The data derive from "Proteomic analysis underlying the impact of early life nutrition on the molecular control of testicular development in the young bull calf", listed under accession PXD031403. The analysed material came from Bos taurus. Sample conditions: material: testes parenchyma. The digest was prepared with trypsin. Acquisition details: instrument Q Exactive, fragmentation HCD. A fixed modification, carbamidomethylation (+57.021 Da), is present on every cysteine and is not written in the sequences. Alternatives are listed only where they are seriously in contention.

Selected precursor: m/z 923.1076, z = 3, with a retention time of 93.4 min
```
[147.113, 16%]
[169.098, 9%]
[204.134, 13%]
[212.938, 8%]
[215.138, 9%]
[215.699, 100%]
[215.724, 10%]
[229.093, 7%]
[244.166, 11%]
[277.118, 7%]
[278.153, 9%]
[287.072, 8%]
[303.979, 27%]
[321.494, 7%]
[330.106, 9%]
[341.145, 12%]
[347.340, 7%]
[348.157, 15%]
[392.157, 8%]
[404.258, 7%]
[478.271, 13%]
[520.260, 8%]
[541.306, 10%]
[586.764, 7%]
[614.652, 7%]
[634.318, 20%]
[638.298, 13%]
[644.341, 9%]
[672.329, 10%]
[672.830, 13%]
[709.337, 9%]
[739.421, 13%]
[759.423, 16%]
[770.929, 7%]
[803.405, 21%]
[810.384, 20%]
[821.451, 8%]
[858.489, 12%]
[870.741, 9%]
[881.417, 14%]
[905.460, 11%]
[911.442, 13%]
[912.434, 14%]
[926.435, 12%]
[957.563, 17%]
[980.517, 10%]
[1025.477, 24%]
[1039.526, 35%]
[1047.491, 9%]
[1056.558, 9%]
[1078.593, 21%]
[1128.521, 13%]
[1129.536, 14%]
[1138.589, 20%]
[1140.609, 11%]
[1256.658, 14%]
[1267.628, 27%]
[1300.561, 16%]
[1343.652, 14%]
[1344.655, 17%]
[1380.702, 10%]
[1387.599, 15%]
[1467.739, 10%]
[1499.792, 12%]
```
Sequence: FEALAAHDALVELSGAM[Oxidation]NTTACSLMK
Posterior probability: 0.99
PTMs: oxidation on M17
Precursor mass error: -0.6 ppm
Intensity explained: 37%
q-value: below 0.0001
Organism: Bos taurus
Order taken from the database: F1-E2, L4-A9, G15-A16, S23-L24
Peak identities:
m/z 147.11: y1
m/z 278.15: y2
m/z 478.27: y4
m/z 638.30: y5
m/z 709.34: y6
m/z 810.38: y7
m/z 911.44: y8
m/z 1025.48: y9
m/z 586.76: y10^2
m/z 1300.56: y12
m/z 1387.60: y13
m/z 277.12: b2
m/z 348.16: b3
m/z 926.44: b9
m/z 1039.53: b10
m/z 520.26: b10^2
m/z 1138.59: b11
m/z 1267.63: b12
m/z 634.32: b12^2
m/z 1380.70: b13
m/z 1467.74: b14
m/z 912.43: y17-18^2
Likely also present: M[Oxidation]SINAEEVVVGDLVEVK/2 at m/z 923.98, with y7 759.42, y8 858.49, y9 957.56, y14 1499.79